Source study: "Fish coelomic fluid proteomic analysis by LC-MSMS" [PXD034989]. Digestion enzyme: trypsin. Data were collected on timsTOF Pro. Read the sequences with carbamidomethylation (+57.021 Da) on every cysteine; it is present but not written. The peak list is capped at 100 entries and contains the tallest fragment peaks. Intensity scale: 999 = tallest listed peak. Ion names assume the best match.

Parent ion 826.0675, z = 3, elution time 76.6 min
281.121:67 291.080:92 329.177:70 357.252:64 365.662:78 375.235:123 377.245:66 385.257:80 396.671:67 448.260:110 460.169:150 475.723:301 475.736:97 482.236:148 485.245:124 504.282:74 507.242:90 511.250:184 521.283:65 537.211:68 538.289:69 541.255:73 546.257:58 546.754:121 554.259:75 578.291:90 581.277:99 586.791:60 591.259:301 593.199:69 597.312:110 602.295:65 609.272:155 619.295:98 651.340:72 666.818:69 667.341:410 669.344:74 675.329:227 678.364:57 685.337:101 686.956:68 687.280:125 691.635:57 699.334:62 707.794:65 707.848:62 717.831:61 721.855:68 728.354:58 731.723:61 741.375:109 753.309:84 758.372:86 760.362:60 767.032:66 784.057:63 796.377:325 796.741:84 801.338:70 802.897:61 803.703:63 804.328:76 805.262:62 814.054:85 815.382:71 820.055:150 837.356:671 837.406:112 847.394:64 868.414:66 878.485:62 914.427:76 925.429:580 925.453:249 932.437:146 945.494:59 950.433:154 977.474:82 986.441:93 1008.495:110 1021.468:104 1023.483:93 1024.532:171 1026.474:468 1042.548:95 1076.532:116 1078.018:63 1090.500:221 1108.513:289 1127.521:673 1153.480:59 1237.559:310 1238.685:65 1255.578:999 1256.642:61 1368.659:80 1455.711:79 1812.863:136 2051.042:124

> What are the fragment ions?
y3 at 375.235 | y4 at 504.282 | a5 at 581.277 | b5-H2O at 591.259 | b5 at 609.272 | y10-H2O++ at 619.295 | y5 at 667.341 | y12++ at 728.354 | y6 at 796.377 | p-H2O+++ at 820.055 | b8 at 837.356 | y15-H2O++ at 868.414 | y7 at 925.429 | y17-H2O++ at 925.453 | b9-H2O at 932.437 | b9 at 950.433 | b10 at 1021.468 | y8 at 1026.474 | y20-NH3++ at 1076.532 | b11-H2O at 1090.500 | b11 at 1108.513 | y9 at 1127.521 | y10-H2O at 1237.559 | y10 at 1255.578 | y11 at 1368.659 | y12 at 1455.711

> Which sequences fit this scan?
{"FCTSIGGNLASLQTTEEYESIR": 0.90}

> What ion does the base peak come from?
m/z 1255.578 is labelled y10, which refers to the last 10 residues (QTTEEYESIR), charge 1+.

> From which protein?
Galactose-specific lectin nattectin-like (LOC118496539, A0A8D0DEG4, Sander lucioperca), residues 63 to 84; it is shared, with other genes numbering 1.